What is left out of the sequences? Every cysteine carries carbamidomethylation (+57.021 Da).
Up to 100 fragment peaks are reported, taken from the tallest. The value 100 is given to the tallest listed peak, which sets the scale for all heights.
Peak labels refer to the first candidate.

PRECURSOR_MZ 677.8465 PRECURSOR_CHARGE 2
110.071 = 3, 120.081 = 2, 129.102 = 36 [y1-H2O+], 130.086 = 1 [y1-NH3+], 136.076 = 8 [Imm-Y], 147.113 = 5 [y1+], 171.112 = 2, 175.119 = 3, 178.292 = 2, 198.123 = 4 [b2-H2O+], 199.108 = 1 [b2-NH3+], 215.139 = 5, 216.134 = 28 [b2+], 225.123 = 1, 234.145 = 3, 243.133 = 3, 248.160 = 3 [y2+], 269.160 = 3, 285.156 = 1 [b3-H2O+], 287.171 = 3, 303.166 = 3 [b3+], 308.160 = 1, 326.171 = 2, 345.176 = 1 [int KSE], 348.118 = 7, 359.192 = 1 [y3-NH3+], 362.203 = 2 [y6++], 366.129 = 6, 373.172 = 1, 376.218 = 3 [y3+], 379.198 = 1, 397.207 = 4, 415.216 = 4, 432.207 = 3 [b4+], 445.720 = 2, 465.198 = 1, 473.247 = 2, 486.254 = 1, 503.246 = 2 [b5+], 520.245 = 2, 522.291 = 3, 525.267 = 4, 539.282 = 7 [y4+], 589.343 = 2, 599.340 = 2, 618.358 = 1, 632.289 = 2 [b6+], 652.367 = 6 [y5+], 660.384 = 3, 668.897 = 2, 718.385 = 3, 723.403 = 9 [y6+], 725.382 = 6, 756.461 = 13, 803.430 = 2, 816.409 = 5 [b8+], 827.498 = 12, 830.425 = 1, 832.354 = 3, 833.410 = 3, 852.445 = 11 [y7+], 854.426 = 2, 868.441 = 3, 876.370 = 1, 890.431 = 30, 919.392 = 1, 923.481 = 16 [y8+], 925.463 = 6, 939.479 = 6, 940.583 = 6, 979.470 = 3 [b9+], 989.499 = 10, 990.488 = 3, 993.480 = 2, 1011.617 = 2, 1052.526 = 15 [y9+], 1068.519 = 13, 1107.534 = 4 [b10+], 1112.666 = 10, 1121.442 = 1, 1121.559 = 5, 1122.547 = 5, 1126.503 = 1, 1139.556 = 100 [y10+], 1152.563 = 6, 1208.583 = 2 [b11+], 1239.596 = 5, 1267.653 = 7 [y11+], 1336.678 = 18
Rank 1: SKSEAEALYQTK
How sure: near certain, 99%
PTMs: none
Molecular formula: C58H95N15O22
Calculated monoisotopic mass: 1353.6776 Da
Bond coverage: 11 of 11
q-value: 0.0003
Residues the ladder does not order: none

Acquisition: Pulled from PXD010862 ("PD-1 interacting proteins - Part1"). Biological source: Mus musculus. Sample conditions: material: CD4+ effector T cells; extract: Strep-Tactin affinity purification of PD-1 complexes. Enzyme used for proteolysis: trypsin. Source instrument: Orbitrap Fusion Lumos. Charge deconvolution was applied to those fragments whose charge was readable.